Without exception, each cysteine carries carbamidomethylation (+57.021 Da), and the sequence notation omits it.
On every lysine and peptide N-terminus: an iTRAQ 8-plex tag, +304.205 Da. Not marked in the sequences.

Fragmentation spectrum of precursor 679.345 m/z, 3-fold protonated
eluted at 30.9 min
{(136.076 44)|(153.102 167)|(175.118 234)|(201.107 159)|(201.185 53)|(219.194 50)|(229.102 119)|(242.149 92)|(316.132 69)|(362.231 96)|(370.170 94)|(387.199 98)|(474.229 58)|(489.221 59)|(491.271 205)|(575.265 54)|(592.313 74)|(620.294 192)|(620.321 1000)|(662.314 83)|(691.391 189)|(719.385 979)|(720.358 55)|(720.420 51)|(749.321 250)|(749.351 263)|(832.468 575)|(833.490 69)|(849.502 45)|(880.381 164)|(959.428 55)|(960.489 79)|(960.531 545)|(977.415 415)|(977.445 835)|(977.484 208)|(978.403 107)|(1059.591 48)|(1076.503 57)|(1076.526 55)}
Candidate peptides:
  GEEVLQVPMSSTSPDR, very high
Chemical formula: C78[13C]7H142N23[15N]O31S
Bond coverage: 13 of 15
Protein: Ig-like domain-containing protein (A1BG, A0ABI8APP3)
Residues: 250-265
Species: Felis catus
Precursor neutral mass: 2035.013 Da
Order not shown by the fragments: S11-T12, P14-D15
Matched peaks:
175.118 → y1
387.199 → y3
474.229 → y4
662.314 → y6
749.351 → y7
880.381 → y8
977.445 → y9
489.221 → y9++
1076.503 → y10
362.231 → b1
491.271 → b2
620.321 → b3
719.385 → b4
832.468 → b5
960.531 → b6
1059.591 → b7
370.170 → y3-NH3
229.102 → y4-NH3++
959.428 → y9-H2O
592.313 → a3
691.391 → a4
242.149 → LQ internal
316.132 → PMS internal

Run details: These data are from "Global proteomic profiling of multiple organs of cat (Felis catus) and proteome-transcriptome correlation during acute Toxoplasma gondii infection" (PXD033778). This sample is of Felis catus origin. Enzymatic digestion was performed using trypsin. Run on TripleTOF 5600.